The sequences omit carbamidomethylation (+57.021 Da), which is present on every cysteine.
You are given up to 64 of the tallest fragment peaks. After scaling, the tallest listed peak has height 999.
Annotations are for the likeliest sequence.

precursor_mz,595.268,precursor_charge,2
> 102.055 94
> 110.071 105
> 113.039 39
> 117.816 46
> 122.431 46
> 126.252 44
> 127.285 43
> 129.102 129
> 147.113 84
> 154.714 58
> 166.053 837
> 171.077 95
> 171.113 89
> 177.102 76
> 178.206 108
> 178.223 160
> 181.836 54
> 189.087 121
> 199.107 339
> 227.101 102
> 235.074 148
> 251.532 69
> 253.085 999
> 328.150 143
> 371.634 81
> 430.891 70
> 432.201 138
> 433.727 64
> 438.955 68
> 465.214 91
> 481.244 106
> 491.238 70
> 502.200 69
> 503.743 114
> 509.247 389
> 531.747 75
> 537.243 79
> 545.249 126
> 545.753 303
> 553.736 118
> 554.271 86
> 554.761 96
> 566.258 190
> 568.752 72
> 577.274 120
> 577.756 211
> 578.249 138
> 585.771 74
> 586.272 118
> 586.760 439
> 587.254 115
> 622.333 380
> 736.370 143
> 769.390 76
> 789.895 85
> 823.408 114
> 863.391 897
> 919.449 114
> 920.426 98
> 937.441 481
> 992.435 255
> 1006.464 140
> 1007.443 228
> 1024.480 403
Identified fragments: 166.053: y1 +M(ox), 253.085: y2 +S, 171.113: b2 +LG, 509.247: b5 +NSH, 622.333: b6 +I, 736.370: b7 +N, 823.408: b8 +S, 937.441: b9 +N, 1024.480: b10 +S, 102.055: y1-64, 189.087: y2-64, 235.074: y2-18, 491.238: b5-18, 919.449: b9-18, 920.426: b9-17, 1006.464: b10-18, 1007.443: b10-17, 503.743: b10-18^2, 481.244: a5, 586.760: parent-17^2, 110.071: H immonium, 587.254: parent-17^2 13C
Peptide matches: {"LGNSHINSNSM(ox)": "99%"}
Modifications: oxidation on M11
Elemental formula: C46H76N16O19S
Theoretical neutral mass: 1188.5193 Da
Bond coverage: 7 of 10
Termini: one end was not made by the enzyme

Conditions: Recorded for this sample: run type: standard; material: synthetic tryptic peptide pool. Instrument used: Orbitrap Fusion ETD. Fragmentation used: HCD. No biological sample was used; the peptides were synthesised.